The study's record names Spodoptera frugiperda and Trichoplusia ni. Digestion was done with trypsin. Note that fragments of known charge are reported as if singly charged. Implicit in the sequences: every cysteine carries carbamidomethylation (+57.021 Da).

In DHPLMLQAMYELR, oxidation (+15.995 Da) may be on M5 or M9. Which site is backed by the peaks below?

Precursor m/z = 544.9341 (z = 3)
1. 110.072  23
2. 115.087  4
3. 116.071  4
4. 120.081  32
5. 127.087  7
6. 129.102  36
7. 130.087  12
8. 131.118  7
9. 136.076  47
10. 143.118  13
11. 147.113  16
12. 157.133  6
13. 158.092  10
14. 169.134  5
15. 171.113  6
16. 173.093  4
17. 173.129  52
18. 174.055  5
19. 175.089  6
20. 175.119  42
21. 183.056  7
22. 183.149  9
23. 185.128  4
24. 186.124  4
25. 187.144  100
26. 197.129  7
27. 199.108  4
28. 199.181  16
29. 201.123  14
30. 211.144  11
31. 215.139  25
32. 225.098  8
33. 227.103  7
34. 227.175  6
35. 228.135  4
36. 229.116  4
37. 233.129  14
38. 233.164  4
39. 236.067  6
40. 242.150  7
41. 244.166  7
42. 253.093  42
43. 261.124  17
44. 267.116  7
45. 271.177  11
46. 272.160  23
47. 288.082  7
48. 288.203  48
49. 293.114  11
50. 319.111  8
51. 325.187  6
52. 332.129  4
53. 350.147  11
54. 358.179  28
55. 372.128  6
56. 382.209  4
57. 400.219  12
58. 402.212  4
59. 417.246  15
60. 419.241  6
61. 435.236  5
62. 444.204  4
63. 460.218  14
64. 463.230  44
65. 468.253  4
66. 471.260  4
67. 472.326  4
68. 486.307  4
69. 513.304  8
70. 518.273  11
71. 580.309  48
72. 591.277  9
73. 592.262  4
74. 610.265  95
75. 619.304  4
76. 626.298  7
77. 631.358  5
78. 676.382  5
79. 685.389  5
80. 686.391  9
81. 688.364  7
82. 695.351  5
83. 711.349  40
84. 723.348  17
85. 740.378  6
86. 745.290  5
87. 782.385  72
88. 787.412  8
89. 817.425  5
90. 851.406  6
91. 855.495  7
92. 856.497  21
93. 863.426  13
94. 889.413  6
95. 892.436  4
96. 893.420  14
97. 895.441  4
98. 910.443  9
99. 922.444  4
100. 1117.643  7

Fits M5, not M9: b(5) at 610.265, y(5) at 711.349 and y(6) at 782.385. The modification is located at M5, i.e. DHPLM[+15.9949]LQAMYELR.

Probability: 99%
Explained peaks:
175.119  y(1)
288.203  y(2)
417.246  y(3)
580.309  y(4)
711.349  y(5)
782.385  y(6)
910.443  y(7)
253.093  b(2)
350.147  b(3)
463.230  b(4)
610.265  b(5)
723.348  b(6)
851.406  b(7)
922.444  b(8)
158.092  y(1)-NH3
271.177  y(2)-NH3
400.219  y(3)-NH3
892.436  y(7)-H2O
893.420  y(7)-NH3
787.412  b(7)-CH4SO
225.098  a(2)
435.236  a(4)
695.351  a(6)
183.149  int. PL-CO
211.144  int. PL
242.150  int. LQ
261.124  int. LM[+15.9949]
293.114  int. YE
358.179  int. PLM[+15.9949]
471.260  int. PLM[+15.9949]L
110.072  Imm-H
136.076  Imm-Y